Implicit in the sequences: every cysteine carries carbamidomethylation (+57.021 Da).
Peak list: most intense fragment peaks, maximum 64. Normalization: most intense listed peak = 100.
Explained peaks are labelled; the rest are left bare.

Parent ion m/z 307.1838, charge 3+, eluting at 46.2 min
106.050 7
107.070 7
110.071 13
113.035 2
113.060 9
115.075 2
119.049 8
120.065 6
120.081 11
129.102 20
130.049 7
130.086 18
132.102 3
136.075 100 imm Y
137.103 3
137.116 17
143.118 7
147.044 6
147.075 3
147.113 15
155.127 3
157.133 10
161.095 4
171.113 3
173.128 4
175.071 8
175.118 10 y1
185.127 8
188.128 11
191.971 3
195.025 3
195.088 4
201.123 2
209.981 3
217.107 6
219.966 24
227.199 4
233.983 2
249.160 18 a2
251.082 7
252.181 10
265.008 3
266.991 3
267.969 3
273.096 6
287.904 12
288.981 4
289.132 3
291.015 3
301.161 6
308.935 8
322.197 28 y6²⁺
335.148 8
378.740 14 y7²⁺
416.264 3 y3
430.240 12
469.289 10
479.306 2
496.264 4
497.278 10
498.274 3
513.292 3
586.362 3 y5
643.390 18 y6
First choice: YIGAVQIR
ID confidence: moderate, 65%
Lower-ranked matches: YLGSRPVK - very low, 15%
Observed mass: 918.530 Da

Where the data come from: The analysed material came from Homo sapiens. Fragmentation technique: HCD.